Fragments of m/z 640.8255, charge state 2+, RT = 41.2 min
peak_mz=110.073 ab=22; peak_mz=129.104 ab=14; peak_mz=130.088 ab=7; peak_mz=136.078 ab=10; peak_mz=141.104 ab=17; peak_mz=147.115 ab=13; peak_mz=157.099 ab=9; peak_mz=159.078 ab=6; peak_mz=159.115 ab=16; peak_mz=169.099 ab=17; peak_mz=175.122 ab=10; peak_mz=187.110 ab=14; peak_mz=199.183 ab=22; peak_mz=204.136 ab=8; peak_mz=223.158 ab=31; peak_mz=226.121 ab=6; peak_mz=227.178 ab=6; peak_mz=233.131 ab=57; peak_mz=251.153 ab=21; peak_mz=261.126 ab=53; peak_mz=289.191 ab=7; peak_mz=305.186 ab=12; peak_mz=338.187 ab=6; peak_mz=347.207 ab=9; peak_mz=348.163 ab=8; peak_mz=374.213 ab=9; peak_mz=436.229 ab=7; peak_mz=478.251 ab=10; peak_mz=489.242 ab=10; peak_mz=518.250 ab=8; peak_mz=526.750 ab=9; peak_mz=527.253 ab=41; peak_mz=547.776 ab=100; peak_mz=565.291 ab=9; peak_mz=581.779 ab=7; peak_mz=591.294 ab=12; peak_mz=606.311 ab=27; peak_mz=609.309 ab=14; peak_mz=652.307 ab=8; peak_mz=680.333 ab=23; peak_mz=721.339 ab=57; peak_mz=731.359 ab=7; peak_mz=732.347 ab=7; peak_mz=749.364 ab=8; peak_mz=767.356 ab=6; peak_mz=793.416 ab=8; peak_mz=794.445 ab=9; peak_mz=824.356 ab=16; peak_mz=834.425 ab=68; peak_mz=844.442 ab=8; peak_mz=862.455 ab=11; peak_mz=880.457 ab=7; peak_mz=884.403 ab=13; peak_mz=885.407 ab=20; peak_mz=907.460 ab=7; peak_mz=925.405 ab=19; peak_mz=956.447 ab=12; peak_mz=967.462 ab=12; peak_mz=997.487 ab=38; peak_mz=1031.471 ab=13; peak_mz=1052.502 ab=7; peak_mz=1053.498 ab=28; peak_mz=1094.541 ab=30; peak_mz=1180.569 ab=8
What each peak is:
y(1) 175.122
y(3) 347.207
y(4) 478.251
y(5) 606.311
y(6) 721.339
y(7) 834.425
y(8) 997.487
y(9) 1094.541
y(9) 2+ 547.776
y(10) 2+ 591.294
b(2) 187.110
b(2)-H2O 169.099
a(2) 159.115
internal PYI 374.213
internal PYID 489.242
Imm-Y 136.078
Suggested sequence: VSPYIDQMATR (secure)
Mass error: +10.4 ppm; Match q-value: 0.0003
Likely co-fragmented peptide: EQGIHTTLITGDSEMTGK [z=3] - y(1) 147.115, y(2) 204.136, y(3) 305.186, y(4) 436.229, y(6) 652.307, y(8) 824.356, y(9) 925.405

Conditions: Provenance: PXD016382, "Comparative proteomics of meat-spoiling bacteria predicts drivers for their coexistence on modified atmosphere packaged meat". Recorded for this sample: material: bacterial cells; medium: meat simulation medium; time: exponential growth phase. Digestion: trypsin. The mass spectrometer used was Q Exactive HF-X, with HCD as the fragmentation method.